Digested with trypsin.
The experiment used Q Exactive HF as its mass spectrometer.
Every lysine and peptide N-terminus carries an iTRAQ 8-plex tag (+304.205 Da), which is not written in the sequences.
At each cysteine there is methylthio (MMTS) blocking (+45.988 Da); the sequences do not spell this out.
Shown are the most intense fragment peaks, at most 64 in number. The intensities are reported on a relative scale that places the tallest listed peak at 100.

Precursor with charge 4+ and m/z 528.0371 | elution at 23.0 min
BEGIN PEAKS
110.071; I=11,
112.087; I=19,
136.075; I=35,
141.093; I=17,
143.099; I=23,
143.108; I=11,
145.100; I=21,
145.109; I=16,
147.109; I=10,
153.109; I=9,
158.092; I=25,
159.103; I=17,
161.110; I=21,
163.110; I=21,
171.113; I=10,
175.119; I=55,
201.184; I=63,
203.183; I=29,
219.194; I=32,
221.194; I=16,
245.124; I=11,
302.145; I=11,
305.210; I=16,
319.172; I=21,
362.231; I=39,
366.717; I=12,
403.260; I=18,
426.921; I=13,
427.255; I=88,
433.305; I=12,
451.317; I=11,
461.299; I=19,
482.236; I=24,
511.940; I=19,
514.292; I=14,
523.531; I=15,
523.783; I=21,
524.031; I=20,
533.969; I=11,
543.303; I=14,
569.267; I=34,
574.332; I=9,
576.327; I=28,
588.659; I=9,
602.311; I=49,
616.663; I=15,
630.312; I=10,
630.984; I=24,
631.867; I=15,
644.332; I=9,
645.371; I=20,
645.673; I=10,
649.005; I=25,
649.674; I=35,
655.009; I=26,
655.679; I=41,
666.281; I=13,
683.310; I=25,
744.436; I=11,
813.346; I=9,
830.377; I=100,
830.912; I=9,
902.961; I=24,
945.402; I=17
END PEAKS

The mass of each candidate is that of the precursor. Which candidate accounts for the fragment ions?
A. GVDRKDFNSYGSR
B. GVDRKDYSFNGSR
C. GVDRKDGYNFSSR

Answer: A
Looking at matched b and y ions, we get 17 for A, 12 for B and 11 for C.

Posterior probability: 0.99
Peaks accounted for:
imm R-NH3 112.09
imm Y 136.08
y1-NH3+ 158.09
y1+ 175.12
y2-NH3+ 245.12
y3-NH3+ 302.15
cleaved tag 305.21
y3+ 319.17
b1+ 362.23
b4++ 366.72
b6+++ 427.26
a2+ 433.31
b2+ 461.30
y4+ 482.24
y10+++ 511.94
b8+++ 514.29
precursor-H2O++++ 523.53
precursor-NH3++++ 523.78
precursor-NH3++++ isotope 524.03
b9+++ 543.30
y5+ 569.27
b3+ 576.33
b11+++ 616.66
b6-NH3++ 631.87
b12+++ 645.67
y6-NH3+ 666.28
y6+ 683.31
y7-NH3+ 813.35
y7+ 830.38
y8+ 945.40